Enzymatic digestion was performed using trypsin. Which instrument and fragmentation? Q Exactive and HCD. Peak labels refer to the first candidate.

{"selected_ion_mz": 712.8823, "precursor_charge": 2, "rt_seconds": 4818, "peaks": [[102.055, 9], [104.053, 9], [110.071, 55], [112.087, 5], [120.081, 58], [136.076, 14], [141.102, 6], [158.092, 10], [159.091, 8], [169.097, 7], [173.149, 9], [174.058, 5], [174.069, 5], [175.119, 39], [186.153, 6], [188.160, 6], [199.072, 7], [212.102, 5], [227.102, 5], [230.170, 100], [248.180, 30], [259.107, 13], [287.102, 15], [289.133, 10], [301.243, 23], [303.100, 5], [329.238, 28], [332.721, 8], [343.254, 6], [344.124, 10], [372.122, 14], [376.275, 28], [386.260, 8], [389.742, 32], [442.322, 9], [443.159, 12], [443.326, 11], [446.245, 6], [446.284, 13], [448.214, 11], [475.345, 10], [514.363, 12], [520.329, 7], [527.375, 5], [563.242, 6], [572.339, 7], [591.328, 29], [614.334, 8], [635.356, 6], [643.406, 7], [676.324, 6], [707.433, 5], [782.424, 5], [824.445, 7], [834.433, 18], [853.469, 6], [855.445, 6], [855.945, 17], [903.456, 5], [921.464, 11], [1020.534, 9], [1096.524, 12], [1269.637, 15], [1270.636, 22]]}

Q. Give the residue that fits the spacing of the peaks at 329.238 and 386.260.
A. The observed gap, 57.022, agrees with the residue mass of glycine (G), 57.021.

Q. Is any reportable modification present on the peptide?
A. Yes. To report: a TMT 6/10/11-plex tag on the N-terminus.

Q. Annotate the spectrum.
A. 104.053 is imm M | 112.087 is imm R-NH3 | 120.081 is imm F | 158.092 is y1-NH3 | 159.091 is imm W | 175.119 is y1 | 230.170 is intact tag | 289.133 is y2-NH3 | 301.243 is a1 | 329.238 is b1 | 386.260 is b2 | 572.339 is b3 | 591.328 is y5 | 834.433 is b5 | 903.456 is b6-H2O | 921.464 is b6 | 1020.534 is b7 | 1096.524 is y9

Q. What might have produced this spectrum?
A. (tmt)-VGWFDSVVMR
Assignment confidence: 99%
Not ruled out: -

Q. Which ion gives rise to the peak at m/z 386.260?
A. It is b2 at m/z 386.260: the first 2 residues (VG), charge 1+.

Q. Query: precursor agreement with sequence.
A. By calculation the m/z is 712.8815, which means an error of +1.1 ppm.